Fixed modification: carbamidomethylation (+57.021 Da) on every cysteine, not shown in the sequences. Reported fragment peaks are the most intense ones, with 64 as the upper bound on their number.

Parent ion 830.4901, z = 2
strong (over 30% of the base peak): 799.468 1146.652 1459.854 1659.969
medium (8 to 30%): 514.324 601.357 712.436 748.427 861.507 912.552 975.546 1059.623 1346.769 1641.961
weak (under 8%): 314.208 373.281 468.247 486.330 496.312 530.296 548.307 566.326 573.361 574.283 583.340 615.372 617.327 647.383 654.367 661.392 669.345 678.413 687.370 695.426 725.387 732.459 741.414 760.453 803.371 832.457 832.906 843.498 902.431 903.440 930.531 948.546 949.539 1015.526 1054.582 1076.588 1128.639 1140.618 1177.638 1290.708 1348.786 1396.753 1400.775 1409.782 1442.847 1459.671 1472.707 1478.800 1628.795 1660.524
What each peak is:
mz,ion
314.208,b3
373.281,y3
486.330,a4
496.312,b4-H2O
514.324,b4
548.307,internal LK(lac)SF
566.326,internal PNQIL
573.361,a5
583.340,b5-H2O
601.357,b5
712.436,y6
748.427,b6
799.468,y7
843.498,b7-H2O
861.507,b7
912.552,y8
930.531,b8-H2O
948.546,b8
1059.623,y9
1128.639,y10-H2O
1146.652,y10
1346.769,y11
1400.775,b12
1459.854,y12
1659.969,p
Putative peptide: TVLK(lac)SFLSPNQILK, 75% / none of these, 25%
Neutral mass: 1658.966 Da

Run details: Source organism: Mus musculus. Sample conditions: material: kidney. The sample was digested using trypsin. Instrument used: timsTOF Pro. Charge deconvolution was applied to those fragments whose charge was readable.